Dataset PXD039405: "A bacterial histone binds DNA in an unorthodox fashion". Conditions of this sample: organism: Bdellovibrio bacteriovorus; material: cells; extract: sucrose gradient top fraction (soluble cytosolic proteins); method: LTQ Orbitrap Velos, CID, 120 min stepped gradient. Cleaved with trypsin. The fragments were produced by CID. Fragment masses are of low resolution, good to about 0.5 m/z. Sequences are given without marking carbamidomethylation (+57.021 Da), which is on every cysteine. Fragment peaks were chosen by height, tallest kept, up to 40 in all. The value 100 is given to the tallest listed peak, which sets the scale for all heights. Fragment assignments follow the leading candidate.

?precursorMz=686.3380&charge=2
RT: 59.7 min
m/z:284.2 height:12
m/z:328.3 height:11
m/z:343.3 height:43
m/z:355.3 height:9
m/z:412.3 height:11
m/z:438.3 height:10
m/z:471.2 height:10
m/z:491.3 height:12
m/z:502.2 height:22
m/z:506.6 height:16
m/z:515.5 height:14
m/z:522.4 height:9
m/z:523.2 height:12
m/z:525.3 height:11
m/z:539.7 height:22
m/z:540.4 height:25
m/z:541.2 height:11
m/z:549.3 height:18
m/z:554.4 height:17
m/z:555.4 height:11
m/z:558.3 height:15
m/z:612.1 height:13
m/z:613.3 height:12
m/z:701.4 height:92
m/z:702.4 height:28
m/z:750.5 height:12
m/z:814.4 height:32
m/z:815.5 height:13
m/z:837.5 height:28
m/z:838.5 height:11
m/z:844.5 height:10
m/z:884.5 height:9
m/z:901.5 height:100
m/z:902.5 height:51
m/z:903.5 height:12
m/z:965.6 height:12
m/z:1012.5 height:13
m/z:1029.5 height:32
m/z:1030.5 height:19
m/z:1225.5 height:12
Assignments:
  284.2 y2
  355.3 y3
  502.2 y4
  701.4 y6
  814.4 y7
  901.5 y8
  1029.5 y9
  515.5 y9 2+
  343.3 b3
  471.2 b4
  558.3 b5
  1225.5 b11
  884.5 y8-NH3
  1012.5 y9-NH3
  540.4 b5-H2O
  702.4 y6 13C
  815.5 y7 13C
  902.5 y8 13C
  1030.5 y9 13C
Best hit: NDLQSIAQM(ox)AHK
ID confidence: 0.99
Modified residues: oxidation on M9
Formula: C56H94N18O20S
Precursor mass error: +0.1 ppm
Cleavages seen: 8 of 11
Protein match: Hpt domain-containing protein (B9G79_16815, A0A1Z3NCA6)
Protein positions: 39-50
Organism: Bdellovibrio bacteriovorus
Observed mass: 1370.661 Da
Residues the ladder does not order: N1-L3, A7-Q8